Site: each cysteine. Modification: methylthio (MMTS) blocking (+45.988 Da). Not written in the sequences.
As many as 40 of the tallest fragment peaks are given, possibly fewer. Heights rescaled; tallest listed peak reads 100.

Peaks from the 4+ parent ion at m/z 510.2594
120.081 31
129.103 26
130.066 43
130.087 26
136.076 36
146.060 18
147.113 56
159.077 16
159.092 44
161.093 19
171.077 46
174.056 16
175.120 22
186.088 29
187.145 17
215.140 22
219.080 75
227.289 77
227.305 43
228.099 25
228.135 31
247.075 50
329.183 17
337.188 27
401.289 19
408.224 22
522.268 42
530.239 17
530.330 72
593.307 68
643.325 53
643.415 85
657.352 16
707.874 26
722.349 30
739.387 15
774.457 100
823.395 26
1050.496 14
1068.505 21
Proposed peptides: {"INTQWLLTSGTTEANAW[Trp->Kynurenin]K": "90%"}
Mods: oxidation to kynurenine on W17
Theoretical neutral mass: 2037.0167 Da
Bond coverage: 11 of 17
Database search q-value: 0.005
Protein match: Streptavidin (P22629)
Position in protein: 128-145
Organism: Streptomyces avidinii
Fragment ions:
129.103  y1-H2O
130.087  y1-NH3
147.113  y1
159.092  Imm-W
228.135  b2
329.183  b3
337.188  y2
408.224  y3
522.268  y4
530.239  internal NTQW
593.307  y5
643.325  b5
722.349  y6
739.387  b6-NH3
823.395  y7
1050.496  y10-H2O
1068.505  y10

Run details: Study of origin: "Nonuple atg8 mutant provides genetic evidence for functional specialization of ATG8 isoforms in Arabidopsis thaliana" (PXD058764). Sample: Arabidopsis thaliana. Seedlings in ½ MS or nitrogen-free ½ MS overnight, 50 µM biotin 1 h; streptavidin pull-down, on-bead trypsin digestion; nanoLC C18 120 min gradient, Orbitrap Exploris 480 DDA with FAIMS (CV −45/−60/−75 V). Sample details: strain: Col-0; material: seedlings, 7-day-old; extract: streptavidin pull-down of biotinylated proteins, on-bead trypsin digest. The protease used was trypsin. Mass spectrometer: Orbitrap Exploris 480. Fragmentation method: HCD.